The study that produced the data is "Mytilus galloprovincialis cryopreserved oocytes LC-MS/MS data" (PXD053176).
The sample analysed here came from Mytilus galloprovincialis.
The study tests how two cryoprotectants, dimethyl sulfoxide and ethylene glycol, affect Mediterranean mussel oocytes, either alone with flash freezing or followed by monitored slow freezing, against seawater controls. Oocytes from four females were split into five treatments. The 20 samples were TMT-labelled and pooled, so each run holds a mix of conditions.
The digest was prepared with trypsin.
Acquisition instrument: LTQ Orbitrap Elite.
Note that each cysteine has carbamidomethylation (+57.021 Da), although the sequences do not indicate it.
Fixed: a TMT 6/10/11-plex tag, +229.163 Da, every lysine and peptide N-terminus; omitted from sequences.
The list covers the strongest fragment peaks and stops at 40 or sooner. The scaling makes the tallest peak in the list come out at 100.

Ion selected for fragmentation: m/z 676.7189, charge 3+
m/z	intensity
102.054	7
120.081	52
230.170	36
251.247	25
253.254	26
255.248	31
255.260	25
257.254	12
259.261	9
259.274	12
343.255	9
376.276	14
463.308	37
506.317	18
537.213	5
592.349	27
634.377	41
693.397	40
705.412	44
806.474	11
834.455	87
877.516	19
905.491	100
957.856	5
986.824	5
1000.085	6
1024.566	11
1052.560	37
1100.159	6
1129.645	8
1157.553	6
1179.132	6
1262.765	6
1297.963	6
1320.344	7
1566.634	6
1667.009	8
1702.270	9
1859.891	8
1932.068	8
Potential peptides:
  LYQAEAFVAITESK [0.99]
Mods: only the fixed ones | Molecular formula: C88[13C]8H152N18[15N]2O27 | Theoretical neutral mass: 2027.1345 Da | Intensity explained: 71% | Cleavages seen: 13 of 13 | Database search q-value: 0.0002 | Protein match: Vitellogenin domain-containing protein (MGAL_10B068583, A0A8B6DJL7) | Protein positions: 935-948 | Observed mass: 2027.135 Da
Annotated peaks:
102.054	7	immonium E
120.081	52	immonium F
230.170	36	intact tag
251.247	25	unknown
253.254	26	unknown
255.248	31	unknown
255.260	25	unknown
257.254	12	unknown
259.261	9	unknown
259.274	12	unknown
343.255	9	b1
376.276	14	y1
463.308	37	y2
506.317	18	b2
537.213	5	unknown
592.349	27	y3
634.377	41	b3
693.397	40	y4
705.412	44	b4
806.474	11	y5
834.455	87	b5
877.516	19	y6
905.491	100	b6
957.856	5	unknown
986.824	5	unknown
1000.085	6	unknown
1024.566	11	a7
1052.560	37	b7
1100.159	6	unknown
1129.645	8	unknown
1157.553	6	unknown
1179.132	6	unknown
1262.765	6	unknown
1297.963	6	unknown
1320.344	7	unknown
1566.634	6	unknown
1667.009	8	unknown
1702.270	9	unknown
1859.891	8	unknown
1932.068	8	unknown